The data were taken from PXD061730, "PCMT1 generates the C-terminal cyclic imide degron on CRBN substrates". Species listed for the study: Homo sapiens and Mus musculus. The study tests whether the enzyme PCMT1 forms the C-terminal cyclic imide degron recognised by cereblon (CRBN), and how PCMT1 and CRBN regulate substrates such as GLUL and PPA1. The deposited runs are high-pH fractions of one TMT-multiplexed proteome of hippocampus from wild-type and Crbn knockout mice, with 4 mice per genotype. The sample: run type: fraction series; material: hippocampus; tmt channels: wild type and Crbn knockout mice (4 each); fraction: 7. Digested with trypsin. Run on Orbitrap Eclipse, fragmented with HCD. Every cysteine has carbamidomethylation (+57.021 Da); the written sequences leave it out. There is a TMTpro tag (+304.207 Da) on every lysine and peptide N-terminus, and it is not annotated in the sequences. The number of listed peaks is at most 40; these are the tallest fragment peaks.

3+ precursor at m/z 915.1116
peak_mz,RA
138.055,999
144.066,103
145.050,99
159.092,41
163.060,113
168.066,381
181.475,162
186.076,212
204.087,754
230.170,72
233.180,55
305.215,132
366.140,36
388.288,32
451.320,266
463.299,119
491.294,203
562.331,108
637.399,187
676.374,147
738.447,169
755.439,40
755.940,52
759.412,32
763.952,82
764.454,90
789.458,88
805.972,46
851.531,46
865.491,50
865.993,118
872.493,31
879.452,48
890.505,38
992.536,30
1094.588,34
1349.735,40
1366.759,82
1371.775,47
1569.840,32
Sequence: WAN(+1216.42)ITWK
Certainty: probable
Molecular formula: C107[13C]14H189N15[15N]4O51 | Precursor error: -0.0 ppm | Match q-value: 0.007 | Neutral mass: 2742.313 Da | Residues whose order the peaks leave open: none
Peaks accounted for: 138.055 = HexNAc fragment | 144.066 = HexNAc fragment | 159.092 = imm(W) | 168.066 = HexNAc-2H2O | 186.076 = HexNAc-H2O | 204.087 = HexNAc | 305.215 = whole tag | 366.140 = HexHexNAc | 451.320 = y1 | 463.299 = a1 | 491.294 = b1 | 562.331 = b2 | 637.399 = y2 | 676.374 = b3 | 738.447 = y3 | 763.952 = Y0++ | 764.454 = Y0++ M+1 | 789.458 = b4 | 851.531 = y4 | 865.491 = Y1++ | 872.493 = b5-H2O | 890.505 = b5